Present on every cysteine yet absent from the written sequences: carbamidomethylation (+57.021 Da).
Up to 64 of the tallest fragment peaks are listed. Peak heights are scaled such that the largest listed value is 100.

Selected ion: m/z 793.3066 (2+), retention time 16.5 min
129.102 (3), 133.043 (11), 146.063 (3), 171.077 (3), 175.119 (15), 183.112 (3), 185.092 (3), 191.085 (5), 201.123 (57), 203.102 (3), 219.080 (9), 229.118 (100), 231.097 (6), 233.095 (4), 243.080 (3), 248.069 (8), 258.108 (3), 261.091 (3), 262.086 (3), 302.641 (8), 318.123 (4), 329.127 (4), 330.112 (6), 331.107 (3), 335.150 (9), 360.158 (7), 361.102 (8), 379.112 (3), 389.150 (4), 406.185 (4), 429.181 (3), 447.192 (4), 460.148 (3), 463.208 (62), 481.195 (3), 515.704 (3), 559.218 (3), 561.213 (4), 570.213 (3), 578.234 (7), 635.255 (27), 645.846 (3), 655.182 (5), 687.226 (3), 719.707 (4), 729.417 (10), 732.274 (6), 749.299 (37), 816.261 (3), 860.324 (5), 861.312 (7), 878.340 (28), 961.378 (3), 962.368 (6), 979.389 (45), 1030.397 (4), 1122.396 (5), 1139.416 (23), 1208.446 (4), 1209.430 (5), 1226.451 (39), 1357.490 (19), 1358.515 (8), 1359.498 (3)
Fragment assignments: y1 175.119 | y2 335.150 | y3 406.185 | y4 463.208 | y5 578.234 | y6 635.255 | y7 749.299 | y8 878.340 | y9 979.389 | y10 1139.416 | y10^2 570.213 | y11 1226.451 | y12 1357.490 | b2 229.118 | b3 360.158 | b4 447.192 | y2-NH3 318.123 | y5-NH3 561.213 | y7-NH3 732.274 | y8-H2O 860.324 | y8-NH3 861.312 | y9-H2O 961.378 | y9-NH3 962.368 | y9-H2O^2 481.195 | y10-NH3 1122.396 | y11-H2O 1208.446 | y11-NH3 1209.430 | b4-H2O 429.181 | a2 201.123 | internal MS-CO 191.085 | internal TE-CO 203.102 | internal MS 219.080 | internal TE 231.097 | internal EM-CO 233.095 | internal EM-H2O 243.080 | internal SC 248.069 | internal EM 261.091 | internal CT 262.086 | internal MSC-H2O 361.102 | internal MSC 379.112 | C(cam) immonium 133.043
Sequences that fit: {"VEMSCTENGDGACR": "99%"}
Precursor error: +1.2 ppm
Bonds covered: 12 of 13
Species: Echinococcus multilocularis
Neutral mass: 1584.599 Da
Residues whose order the peaks leave open: V1-E2

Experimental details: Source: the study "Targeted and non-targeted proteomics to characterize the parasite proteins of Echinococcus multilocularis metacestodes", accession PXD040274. The specimen is from Echinococcus multilocularis. Sample details: material: metacestode vesicle tissue; method: nanoLC C18, Q Exactive, data-dependent label-free. The peptides result from digestion with trypsin. Spectra were acquired by HCD fragmentation.